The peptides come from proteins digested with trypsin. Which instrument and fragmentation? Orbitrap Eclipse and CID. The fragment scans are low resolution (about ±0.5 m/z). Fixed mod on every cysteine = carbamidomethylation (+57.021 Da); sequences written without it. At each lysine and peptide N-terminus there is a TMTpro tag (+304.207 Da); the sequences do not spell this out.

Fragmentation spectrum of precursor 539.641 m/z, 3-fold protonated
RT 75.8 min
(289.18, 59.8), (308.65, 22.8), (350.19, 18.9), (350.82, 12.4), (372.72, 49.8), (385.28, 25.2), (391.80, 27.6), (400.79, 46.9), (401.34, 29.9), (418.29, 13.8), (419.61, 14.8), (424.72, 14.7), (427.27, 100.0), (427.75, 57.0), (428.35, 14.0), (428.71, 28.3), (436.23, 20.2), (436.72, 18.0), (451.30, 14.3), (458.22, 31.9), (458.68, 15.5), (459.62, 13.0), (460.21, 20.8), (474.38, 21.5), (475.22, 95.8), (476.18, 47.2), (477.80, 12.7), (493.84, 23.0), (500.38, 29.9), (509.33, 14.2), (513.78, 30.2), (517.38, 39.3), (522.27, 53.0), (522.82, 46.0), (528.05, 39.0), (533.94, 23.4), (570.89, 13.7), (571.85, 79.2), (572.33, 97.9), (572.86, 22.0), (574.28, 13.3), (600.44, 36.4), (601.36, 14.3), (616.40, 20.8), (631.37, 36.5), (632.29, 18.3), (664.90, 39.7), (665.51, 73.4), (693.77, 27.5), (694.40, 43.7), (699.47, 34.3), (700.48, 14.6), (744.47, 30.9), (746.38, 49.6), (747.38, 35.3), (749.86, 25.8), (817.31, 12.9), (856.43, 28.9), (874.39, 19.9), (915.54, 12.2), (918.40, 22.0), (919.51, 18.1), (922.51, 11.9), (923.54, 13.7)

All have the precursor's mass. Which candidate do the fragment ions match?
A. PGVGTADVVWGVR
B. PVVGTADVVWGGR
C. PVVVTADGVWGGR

Option C: PVVVTADGVWGGR. Matches (b and y ions) = 5 for A, 5 for B and 11 for C.

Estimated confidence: 99%
Matched peaks: 289.18 y3 | 427.27 b6-H2O 2+ | 436.23 b6 2+ | 460.21 y9 2+ | 475.22 y4 | 493.84 b7 2+ | 509.33 y10 2+ | 522.27 b8 2+ | 533.94 prec-H2O 3+ | 571.85 b9 2+ | 574.28 y5 | 600.44 b3 | 601.36 b3 M+1 | 631.37 y6 | 632.29 y6 M+1 | 664.90 b10 2+ | 699.47 b4 | 700.48 b4 M+1 | 746.38 y7 | 918.40 y9